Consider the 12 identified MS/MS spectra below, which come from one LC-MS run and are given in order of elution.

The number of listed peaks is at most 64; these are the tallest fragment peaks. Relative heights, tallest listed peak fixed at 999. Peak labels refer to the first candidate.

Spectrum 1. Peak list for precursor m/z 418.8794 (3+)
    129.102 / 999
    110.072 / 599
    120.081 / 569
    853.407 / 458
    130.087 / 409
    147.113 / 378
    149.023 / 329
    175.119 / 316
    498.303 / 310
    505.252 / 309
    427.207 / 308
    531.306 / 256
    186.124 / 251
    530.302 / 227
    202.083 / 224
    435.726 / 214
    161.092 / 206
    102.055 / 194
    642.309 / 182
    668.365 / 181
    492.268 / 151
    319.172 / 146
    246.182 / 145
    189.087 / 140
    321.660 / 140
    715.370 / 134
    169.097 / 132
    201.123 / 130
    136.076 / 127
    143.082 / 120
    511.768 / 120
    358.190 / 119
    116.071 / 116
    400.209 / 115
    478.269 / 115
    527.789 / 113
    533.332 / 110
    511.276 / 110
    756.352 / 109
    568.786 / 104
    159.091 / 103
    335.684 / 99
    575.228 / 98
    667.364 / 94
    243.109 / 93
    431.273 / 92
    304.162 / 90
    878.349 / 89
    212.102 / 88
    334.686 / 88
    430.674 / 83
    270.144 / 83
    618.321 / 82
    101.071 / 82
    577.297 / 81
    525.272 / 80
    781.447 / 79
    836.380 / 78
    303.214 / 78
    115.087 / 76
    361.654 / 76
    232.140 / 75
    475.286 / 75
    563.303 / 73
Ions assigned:
  147.113 y1
  246.182 y2
  533.332 y5
  575.228 b5
  361.654 b6^2+
  129.102 y1-H2O
  130.087 y1-NH3
  878.349 b8-H2O
  102.055 immonium E
  110.072 immonium H
  120.081 immonium F
Match: GNHHEFSSLVK (confidence 90%)
Looks chimeric with: TSNVPNHWSGR, 3+, precursor 418.87. Ions: y1 175.119, b2 189.087, y2 232.140, y3 319.172, y4 505.252, y5 642.309, y6 756.352, y7 853.407

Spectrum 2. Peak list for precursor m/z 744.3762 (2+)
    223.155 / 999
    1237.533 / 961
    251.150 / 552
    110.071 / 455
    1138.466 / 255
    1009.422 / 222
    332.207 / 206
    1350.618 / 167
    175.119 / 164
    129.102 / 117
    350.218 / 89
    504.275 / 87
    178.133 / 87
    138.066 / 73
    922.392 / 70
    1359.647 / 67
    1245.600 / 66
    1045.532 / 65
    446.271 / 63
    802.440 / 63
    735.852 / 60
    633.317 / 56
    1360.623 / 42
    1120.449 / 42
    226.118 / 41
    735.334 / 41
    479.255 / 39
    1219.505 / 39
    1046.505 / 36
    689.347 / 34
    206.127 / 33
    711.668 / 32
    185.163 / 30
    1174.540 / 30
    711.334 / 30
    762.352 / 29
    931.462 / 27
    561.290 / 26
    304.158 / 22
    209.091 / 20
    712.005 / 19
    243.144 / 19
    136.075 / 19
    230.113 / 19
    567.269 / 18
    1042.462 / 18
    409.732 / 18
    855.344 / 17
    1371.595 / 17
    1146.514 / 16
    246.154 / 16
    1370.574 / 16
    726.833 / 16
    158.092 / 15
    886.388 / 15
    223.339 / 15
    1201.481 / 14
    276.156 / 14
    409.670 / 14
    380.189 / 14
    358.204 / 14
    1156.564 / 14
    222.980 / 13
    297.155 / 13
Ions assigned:
  175.119 y1
  446.271 y4
  561.290 y5
  689.347 y6
  802.440 y7
  1045.532 y9
  1245.600 y11
  1359.647 y12
  243.144 b2
  158.092 y1-NH3
  358.204 y3-NH3
  1156.564 y10-H2O
  226.118 b2-NH3
  297.155 b3-NH3
  735.852 prec-NH3^2+
Match: KNAENELQDATVR (confidence 90%)
Looks chimeric with: HIVESC[+57.0215]EESLER, 2+, precursor 744.34. Ions: b2 251.150, y2 304.158, b3 350.218, y4 504.275, y5 633.317, y7 922.392, y8 1009.422, y9 1138.466, y10 1237.533, y11 1350.618

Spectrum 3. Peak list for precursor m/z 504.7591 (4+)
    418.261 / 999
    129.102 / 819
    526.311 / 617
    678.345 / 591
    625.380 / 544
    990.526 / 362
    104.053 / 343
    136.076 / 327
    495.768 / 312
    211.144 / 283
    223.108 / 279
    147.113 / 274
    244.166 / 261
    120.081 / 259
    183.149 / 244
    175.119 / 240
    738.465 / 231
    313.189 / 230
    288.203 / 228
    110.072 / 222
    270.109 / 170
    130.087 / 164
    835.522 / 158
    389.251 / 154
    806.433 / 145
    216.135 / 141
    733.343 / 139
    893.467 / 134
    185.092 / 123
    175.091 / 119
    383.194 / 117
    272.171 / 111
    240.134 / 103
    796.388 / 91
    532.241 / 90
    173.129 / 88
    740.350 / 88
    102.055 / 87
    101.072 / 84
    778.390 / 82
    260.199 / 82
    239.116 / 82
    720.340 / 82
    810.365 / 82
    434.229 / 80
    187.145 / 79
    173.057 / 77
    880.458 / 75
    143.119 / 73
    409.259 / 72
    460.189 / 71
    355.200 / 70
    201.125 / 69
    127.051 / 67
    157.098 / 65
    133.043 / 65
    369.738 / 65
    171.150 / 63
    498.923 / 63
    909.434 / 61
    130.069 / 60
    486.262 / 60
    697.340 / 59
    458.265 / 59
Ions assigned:
  147.113 y1
  434.229 y4
  678.345 y6
  806.433 y7
  893.467 y8
  990.526 y9
  495.768 y9^2+
  129.102 y1-H2O
  130.087 y1-NH3
  130.069 y2-NH3^2+
  810.365 b8-H2O
  909.434 b9-H2O
  175.091 a2
  313.189 internal PSK
  532.241 internal PFSAE
  101.072 immonium Q
  102.055 immonium E
  104.053 immonium M
  110.072 immonium H
  120.081 immonium F
Match: MATHTQGTVVPSKPFSAEK (confidence 90%)
Looks chimeric with: GDPLVHTLR, 2+, precursor 504.29. Ions: b2 173.057, y1 175.119, b3 270.109, y2 288.203, b4 383.194, y3 389.251, y4 526.311, y5 625.380, y6 738.465

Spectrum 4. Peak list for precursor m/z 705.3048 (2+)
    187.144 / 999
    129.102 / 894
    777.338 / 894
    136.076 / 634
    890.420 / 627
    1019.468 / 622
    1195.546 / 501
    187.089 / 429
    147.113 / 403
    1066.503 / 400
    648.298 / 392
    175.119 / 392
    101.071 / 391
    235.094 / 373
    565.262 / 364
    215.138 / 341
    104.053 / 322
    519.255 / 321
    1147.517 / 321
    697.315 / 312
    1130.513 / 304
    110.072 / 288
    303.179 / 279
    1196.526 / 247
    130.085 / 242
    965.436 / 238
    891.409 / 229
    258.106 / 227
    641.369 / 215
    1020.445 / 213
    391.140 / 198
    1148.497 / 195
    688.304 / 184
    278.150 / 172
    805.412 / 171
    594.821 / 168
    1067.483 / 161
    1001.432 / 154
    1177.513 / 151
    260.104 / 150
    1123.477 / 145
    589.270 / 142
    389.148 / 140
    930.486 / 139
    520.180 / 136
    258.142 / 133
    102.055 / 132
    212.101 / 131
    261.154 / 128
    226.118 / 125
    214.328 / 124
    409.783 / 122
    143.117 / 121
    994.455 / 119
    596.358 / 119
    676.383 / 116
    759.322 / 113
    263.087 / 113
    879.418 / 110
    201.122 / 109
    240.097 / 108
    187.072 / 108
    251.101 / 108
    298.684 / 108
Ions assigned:
  175.119 y1
  303.179 y2
  519.255 y4
  648.298 y5
  777.338 y6
  890.420 y7
  1019.468 y8
  1147.517 y9
  263.087 b2
  391.140 b3
  520.180 b4
  759.322 y6-H2O
  1130.513 y9-NH3
  565.262 y9-H2O^2+
  235.094 a2
  389.148 internal MQE
  101.071 immonium Q
  102.055 immonium E
  104.053 immonium M
Match: MMQEIEESEQR (confidence 99%)

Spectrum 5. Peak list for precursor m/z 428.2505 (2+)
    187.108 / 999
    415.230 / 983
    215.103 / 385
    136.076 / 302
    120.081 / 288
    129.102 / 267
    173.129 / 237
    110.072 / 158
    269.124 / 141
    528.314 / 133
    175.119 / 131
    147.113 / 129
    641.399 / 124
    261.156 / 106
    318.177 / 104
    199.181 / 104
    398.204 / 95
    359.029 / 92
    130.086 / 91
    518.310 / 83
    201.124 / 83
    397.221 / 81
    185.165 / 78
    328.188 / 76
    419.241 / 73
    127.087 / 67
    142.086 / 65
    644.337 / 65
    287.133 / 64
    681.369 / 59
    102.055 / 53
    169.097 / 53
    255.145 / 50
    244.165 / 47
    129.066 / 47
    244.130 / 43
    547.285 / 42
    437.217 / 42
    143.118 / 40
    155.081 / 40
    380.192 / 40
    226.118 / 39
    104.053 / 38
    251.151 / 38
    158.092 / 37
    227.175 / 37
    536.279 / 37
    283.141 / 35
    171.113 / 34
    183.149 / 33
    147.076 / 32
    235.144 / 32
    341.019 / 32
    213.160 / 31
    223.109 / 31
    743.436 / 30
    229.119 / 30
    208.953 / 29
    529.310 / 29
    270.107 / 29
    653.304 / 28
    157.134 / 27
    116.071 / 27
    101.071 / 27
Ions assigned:
  147.113 y1
  261.156 y2
  318.177 y3
  415.230 y4
  528.314 y5
  641.399 y6
  215.103 b2
  328.188 b3
  129.102 y1-H2O
  130.086 y1-NH3
  244.130 y2-NH3
  397.221 y4-H2O
  398.204 y4-NH3
  187.108 a2
  127.087 internal PG-CO
  155.081 internal PG
  185.165 internal VL-CO
  199.181 internal LL-CO
  213.160 internal VL
  227.175 internal LL
  269.124 internal PGN
Match: DVLLPGNK (confidence 99%)

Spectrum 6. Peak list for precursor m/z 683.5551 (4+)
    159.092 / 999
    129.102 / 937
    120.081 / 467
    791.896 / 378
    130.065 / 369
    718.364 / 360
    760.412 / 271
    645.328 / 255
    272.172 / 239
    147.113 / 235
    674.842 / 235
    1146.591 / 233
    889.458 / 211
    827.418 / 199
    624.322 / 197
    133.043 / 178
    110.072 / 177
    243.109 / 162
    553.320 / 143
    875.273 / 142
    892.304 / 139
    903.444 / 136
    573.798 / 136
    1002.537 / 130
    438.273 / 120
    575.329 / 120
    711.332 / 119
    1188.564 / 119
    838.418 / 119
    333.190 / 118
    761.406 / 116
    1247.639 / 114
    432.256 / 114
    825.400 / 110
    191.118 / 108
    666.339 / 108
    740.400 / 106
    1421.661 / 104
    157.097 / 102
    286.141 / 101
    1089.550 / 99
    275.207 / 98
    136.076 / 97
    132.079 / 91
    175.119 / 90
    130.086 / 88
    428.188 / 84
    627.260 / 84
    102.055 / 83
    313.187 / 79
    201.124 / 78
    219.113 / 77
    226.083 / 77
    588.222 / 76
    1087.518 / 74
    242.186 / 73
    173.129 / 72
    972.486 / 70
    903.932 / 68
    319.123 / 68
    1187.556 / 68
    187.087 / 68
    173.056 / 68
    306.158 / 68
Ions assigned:
  147.113 y1
  275.207 y2
  438.273 y3
  575.329 y4
  760.412 y6
  889.458 y7
  1002.537 y8
  1146.591 y10
  573.798 y10^2+
  1247.639 y11
  624.322 y11^2+
  674.842 y12^2+
  718.364 y13^2+
  791.896 y14^2+
  827.418 y15^2+
  243.109 b2
  428.188 b4
  588.222 b5
  892.304 b8
  129.102 y1-H2O
  130.086 y1-NH3
  666.339 y12-NH3^2+
  226.083 b2-NH3
  875.273 b8-NH3
  173.129 internal SI-CO
  191.118 internal AF-CO
  201.124 internal SI
  219.113 internal AF
  102.055 immonium E
  110.072 immonium H
  120.081 immonium F
  133.043 immonium C(cam)
  136.076 immonium Y
  159.092 immonium W
Match: NQGQC[+57.0215]GSC[+57.0215]WAFSTTGSIEGQHYKK (confidence 99%)

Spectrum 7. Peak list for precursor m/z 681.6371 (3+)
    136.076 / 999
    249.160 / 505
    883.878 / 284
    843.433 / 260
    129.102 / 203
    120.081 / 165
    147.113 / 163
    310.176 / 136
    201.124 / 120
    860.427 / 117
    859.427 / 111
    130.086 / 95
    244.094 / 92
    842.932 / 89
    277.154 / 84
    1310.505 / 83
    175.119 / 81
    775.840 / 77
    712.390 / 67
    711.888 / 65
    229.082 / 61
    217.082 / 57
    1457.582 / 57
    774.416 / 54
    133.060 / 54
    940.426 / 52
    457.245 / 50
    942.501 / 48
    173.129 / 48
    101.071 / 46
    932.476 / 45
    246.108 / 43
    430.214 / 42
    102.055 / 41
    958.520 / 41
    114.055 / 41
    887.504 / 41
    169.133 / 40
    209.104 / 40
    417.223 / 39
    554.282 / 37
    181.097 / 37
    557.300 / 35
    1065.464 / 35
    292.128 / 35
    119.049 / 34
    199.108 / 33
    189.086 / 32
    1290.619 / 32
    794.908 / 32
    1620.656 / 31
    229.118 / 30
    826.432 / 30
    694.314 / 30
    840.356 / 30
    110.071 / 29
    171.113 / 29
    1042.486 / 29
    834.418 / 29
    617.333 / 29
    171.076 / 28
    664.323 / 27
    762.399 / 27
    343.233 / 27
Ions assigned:
  147.113 y1
  310.176 y2
  457.245 y3
  694.314 y11^2+
  775.840 y12^2+
  840.356 y13^2+
  883.878 y14^2+
  940.426 y15^2+
  277.154 b2
  129.102 y1-H2O
  130.086 y1-NH3
  249.160 a2
  173.129 internal LS-CO
  189.086 internal SE-CO
  201.124 internal LS
  217.082 internal SE
  102.055 immonium E
  120.081 immonium F
  136.076 immonium Y
Match: YLSEYNGDRTEEEFYK (confidence 99%)

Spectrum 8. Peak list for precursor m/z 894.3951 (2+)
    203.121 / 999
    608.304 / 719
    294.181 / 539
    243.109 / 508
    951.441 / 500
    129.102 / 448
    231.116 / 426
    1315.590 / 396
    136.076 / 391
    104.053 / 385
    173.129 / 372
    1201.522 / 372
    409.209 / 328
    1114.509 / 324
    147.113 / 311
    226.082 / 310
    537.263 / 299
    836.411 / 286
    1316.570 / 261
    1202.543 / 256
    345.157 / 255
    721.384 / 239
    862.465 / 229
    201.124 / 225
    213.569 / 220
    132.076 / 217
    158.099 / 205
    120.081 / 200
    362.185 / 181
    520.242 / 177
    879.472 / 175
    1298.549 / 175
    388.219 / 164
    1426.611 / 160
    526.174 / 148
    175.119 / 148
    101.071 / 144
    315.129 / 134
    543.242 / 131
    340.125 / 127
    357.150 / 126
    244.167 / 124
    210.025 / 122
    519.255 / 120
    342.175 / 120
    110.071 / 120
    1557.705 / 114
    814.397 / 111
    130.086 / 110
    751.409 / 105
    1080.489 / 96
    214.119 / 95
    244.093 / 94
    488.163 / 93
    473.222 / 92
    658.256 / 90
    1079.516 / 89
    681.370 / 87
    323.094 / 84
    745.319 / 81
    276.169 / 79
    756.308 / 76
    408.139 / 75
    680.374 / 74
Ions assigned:
  147.113 y1
  294.181 y2
  409.209 y3
  537.263 y4
  608.304 y5
  721.384 y6
  836.411 y7
  951.441 y8
  1114.509 y9
  1201.522 y10
  1315.590 y11
  1557.705 y13
  231.116 b2
  345.157 b3
  473.222 b4
  129.102 y1-H2O
  130.086 y1-NH3
  276.169 y2-H2O
  519.255 y4-H2O
  520.242 y4-NH3
  1298.549 y11-NH3
  1426.611 y12-NH3
  203.121 a2
  214.119 internal VN
  243.109 internal NQ
  244.093 internal QD
  315.129 internal AQD
  342.175 internal VNQ
  357.150 internal NQN
  101.071 immonium Q
  104.053 immonium M
  120.081 immonium F
  136.076 immonium Y
Match: MVNQNSYDDIAQDFK (confidence 99%)

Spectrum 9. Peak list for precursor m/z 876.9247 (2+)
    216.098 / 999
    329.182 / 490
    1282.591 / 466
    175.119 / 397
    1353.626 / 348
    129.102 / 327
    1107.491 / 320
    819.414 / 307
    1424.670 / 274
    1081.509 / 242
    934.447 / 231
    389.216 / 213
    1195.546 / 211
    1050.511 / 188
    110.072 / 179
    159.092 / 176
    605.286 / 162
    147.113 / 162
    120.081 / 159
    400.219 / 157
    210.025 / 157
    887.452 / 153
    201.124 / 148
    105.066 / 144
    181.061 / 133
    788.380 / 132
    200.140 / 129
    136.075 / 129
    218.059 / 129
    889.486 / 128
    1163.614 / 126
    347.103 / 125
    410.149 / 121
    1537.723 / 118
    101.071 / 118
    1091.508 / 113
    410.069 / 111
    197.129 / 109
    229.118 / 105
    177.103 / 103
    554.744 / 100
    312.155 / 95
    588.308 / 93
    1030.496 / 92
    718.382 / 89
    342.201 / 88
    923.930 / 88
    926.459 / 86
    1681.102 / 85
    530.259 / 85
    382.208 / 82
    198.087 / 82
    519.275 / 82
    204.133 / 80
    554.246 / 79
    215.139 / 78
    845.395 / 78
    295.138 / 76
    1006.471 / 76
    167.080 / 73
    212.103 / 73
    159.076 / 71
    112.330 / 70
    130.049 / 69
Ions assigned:
  175.119 y1
  389.216 y3
  605.286 y5
  718.382 y6
  934.447 y8
  1081.509 y9
  1195.546 y10
  1282.591 y11
  1353.626 y12
  1424.670 y13
  1537.723 y14
  216.098 b2
  329.182 b3
  400.219 b4
  819.414 b8
  198.087 b2-H2O
  312.155 b3-NH3
  382.208 b4-H2O
  159.076 internal AS
  197.129 internal TI-H2O
  215.139 internal TI
  101.071 immonium Q
  120.081 immonium F
Match: SQLAASNFDTITDVDR (confidence 99%)

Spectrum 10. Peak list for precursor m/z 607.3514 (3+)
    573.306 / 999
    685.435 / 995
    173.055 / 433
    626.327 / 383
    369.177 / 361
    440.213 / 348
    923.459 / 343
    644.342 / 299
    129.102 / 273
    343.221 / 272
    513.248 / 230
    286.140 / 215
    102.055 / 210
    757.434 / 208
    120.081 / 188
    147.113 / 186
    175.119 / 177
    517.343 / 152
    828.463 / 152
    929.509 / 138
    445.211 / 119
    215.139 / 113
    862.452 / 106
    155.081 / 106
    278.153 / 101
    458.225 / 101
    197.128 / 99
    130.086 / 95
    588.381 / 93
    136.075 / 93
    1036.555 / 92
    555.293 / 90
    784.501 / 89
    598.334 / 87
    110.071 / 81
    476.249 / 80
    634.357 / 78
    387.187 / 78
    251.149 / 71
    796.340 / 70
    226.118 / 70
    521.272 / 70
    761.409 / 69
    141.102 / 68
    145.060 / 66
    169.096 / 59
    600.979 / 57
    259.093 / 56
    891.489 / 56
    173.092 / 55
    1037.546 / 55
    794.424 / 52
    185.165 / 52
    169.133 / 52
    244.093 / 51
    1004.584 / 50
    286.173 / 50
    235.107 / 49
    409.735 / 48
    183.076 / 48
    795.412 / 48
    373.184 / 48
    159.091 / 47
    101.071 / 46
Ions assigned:
  175.119 y1
  517.343 y4
  588.381 y5
  685.435 y6
  343.221 y6^2+
  784.501 y7
  513.248 b4
  626.327 b5
  794.424 b7
  923.459 b8
  1036.555 b9
  235.107 a2
  598.334 a5
  286.173 internal ATL
  102.055 immonium E
  110.071 immonium H
  120.081 immonium F
Match: DFLHLPAEIVPATLKR (confidence 99%)

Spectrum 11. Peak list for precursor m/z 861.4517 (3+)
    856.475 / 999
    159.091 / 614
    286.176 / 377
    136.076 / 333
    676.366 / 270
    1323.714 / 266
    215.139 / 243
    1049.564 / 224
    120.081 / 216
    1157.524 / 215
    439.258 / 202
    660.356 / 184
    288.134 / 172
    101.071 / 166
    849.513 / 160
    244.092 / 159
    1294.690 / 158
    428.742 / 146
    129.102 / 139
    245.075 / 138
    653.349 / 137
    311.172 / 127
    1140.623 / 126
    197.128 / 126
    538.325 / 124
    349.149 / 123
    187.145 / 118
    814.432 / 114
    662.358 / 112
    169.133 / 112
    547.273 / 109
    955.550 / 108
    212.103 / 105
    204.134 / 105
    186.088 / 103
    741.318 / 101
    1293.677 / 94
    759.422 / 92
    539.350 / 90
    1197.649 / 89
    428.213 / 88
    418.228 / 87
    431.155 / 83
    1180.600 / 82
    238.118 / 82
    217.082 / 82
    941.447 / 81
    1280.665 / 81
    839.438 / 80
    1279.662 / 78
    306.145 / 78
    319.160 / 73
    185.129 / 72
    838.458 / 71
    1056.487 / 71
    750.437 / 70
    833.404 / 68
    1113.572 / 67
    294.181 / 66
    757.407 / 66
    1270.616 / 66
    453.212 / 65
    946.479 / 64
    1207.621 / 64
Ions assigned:
  204.134 y2
  319.160 y3
  418.228 y4
  547.273 y5
  660.356 y6
  759.422 y7
  856.475 y8
  428.742 y8^2+
  955.550 y9
  1140.623 y11
  245.075 b2
  431.155 b3
  741.318 b6
  1180.600 b10
  1279.662 b11
  129.102 y1-H2O
  838.458 y8-H2O
  217.082 a2
  311.172 internal PNV
  349.149 internal YGQ
  538.325 internal PVLEV
  653.349 internal PVLEVD
  101.071 immonium Q
  136.076 immonium Y
  159.091 immonium W
  1280.665 b11 isotope
Match: DEWPNVKPTLVYGQVPVLEVDGK (confidence 99%)

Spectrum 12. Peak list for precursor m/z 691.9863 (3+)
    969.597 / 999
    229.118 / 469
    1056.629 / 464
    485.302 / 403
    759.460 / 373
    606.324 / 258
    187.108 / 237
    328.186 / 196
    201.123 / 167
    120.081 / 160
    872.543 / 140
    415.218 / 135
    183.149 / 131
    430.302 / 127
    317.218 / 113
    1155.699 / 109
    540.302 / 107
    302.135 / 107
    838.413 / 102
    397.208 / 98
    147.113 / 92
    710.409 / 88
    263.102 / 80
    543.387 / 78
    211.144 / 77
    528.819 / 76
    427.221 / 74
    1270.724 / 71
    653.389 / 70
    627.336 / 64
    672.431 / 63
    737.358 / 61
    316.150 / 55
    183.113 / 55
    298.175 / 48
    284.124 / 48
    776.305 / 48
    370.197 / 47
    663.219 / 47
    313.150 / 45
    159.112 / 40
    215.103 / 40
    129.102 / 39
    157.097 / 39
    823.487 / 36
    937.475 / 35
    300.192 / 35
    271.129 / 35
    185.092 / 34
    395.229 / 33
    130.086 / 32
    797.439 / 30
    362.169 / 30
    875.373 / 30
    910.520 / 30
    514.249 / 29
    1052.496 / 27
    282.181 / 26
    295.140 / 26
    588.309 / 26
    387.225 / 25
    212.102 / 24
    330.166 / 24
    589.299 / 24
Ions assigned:
  147.113 y1
  395.229 y3
  606.324 y5
  737.358 y6
  838.413 y7
  937.475 y8
  1052.496 y9
  663.219 b6
  776.305 b7
  875.373 b8
  129.102 y1-H2O
  130.086 y1-NH3
  588.309 y5-H2O
  589.299 y5-NH3
  120.081 immonium F
Match: GADC[+57.0215]C[+57.0215]VLVFDVTMPNTFK (confidence 90%)
Looks chimeric with: LDVSPISEIIGIK, 2+, precursor 692.41. Ions: b2 229.118, y3 317.218, b3 328.186, b4 415.218, y4 430.302, y5 543.387, y6 672.431, y7 759.460, y8 872.543, y9 969.597, y10 1056.629, y11 1155.699, y12 1270.724

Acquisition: Species of origin: Dreissena rostriformis bugensis. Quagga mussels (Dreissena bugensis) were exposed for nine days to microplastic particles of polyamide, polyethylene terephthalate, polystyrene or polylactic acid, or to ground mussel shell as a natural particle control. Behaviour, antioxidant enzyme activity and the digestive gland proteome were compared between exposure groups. The sample: material: digestive gland. Digestion was done with trypsin. Spectra from Q Exactive HF-X.